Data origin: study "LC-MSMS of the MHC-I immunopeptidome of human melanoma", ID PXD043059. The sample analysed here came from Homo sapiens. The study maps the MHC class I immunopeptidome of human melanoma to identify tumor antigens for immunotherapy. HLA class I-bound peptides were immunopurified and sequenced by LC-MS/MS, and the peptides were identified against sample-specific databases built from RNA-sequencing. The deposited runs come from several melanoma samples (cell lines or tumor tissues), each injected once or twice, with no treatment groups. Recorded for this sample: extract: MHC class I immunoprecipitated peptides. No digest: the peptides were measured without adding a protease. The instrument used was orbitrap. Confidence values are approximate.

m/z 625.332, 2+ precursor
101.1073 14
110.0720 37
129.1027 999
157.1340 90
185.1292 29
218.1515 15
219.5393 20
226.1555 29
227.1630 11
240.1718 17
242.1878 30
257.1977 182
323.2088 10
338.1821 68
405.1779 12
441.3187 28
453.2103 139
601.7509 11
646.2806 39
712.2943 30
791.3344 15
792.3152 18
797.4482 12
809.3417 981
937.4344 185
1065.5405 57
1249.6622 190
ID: AIKKPSGDDRY 99%
Modified residues: none
Chemical formula: C54H88N16O18
Calculated monoisotopic mass: 1248.6463 Da
Intensity explained: 65%
Cleavages seen: 6 of 10
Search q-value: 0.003
From protein: Interleukin-1 receptor-associated kinase 4 (IRAK4, Q9NWZ3)
Organism: Homo sapiens
Measured neutral mass: 1248.649 Da
Fragment assignments:
101.11	imm K
157.13	a2
185.13	b2
226.16	internal-KP
242.19	internal-IK
257.20	internal-KK
338.18	y2
405.18	y7++
441.32	b4
453.21	y3
712.29	y6
791.33	y7-H2O
792.32	y7-NH3
797.45	b8
809.34	y7
937.43	y8
1065.54	y9
1249.66	precursor